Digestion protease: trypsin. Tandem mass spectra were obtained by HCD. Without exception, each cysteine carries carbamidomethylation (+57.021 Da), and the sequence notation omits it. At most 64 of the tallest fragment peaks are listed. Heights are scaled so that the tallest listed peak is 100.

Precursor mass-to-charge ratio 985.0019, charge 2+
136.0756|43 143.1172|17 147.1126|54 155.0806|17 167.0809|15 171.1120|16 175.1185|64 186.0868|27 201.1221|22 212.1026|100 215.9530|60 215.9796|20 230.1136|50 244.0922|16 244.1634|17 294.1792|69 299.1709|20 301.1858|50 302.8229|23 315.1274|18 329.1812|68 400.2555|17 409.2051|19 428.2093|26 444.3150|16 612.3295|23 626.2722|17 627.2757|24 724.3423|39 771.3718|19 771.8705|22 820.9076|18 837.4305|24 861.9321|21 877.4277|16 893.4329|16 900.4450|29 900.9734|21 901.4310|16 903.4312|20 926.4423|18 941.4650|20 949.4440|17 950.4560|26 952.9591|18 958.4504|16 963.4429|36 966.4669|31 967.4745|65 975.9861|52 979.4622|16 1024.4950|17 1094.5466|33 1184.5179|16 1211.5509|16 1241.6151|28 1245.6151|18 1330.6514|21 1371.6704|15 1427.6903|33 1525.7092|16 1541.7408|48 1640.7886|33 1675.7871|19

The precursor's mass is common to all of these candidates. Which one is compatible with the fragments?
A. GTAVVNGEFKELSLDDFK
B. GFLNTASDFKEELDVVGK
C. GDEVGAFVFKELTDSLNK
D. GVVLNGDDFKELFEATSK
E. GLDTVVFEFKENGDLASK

The answer is A.

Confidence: 0.99
Assignments: 143.1172 (int. AV-CO); 147.1126 (y1); 171.1120 (int. AV); 201.1221 (int. LS); 212.1026 (b3-H2O); 230.1136 (b3); 294.1792 (y2); 301.1858 (a4); 329.1812 (b4); 409.2051 (y3); 724.3423 (y6); 771.3718 (y13^2+); 771.8705 (y13^2+ isotope); 820.9076 (y14^2+); 837.4305 (y7); 861.9321 (y15-NH3^2+); 903.4312 (b17-NH3^2+); 949.4440 (y8-NH3); 966.4669 (y8); 975.9861 (parent-H2O^2+); 1094.5466 (y9); 1241.6151 (y10); 1245.6151 (b12); 1427.6903 (y12); 1541.7408 (y13); 1640.7886 (y14); 1675.7871 (b16)